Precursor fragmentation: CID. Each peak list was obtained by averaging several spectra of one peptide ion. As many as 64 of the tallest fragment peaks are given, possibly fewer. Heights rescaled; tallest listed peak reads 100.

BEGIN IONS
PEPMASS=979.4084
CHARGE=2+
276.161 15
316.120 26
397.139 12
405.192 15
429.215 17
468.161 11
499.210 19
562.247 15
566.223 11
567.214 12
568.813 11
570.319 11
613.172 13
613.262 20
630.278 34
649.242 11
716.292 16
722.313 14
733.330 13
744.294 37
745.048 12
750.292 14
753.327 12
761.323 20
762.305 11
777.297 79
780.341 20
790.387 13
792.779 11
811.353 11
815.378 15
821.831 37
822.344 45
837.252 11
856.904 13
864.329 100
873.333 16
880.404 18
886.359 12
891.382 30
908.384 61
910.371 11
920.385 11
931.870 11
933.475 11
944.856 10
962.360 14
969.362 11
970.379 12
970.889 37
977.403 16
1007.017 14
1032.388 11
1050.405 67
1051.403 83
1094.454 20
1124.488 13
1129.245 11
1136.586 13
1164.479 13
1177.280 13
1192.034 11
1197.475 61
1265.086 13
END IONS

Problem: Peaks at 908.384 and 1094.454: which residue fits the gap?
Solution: The residue mass of tryptophan (W) is 186.079, which matches the gap of 186.070.

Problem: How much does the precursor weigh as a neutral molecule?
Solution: 1956.802 Da [(m/z − 1.00728) × 2].

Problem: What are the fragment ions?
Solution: 316.120 = b2; 405.192 = y3; 429.215 = b3; 613.262 = b5-NH3; 630.278 = b5; 733.330 = a6; 744.294 = b6-NH3; 761.323 = b6; 777.297 = y6; 821.831 = y13++; 822.344 = y13++ M+1; 864.329 = y7; 886.359 = y14++; 908.384 = b7; 970.379 = p-H2O++; 970.889 = p-NH3++; 1032.388 = y8-H2O; 1050.405 = y8; 1051.403 = y8 M+1; 1094.454 = b8; 1164.479 = b9-NH3; 1197.475 = y9

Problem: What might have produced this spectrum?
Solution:
1) WEISNMFWSPDC[+57.0215]EEK | very high

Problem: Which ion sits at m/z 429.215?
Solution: Assignment for m/z 429.215: b3, i.e. the first 3 residues (WEI), charge 1+.

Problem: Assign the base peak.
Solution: The m/z 864.329 peak is y7, meaning the last 7 residues (SPDCEEK), charge 1+.

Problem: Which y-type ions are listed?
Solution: y3, y6, y7, y8, y9, y13 and y14.

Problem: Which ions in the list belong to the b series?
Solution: b2, b3, b5, b6, b7 and b8.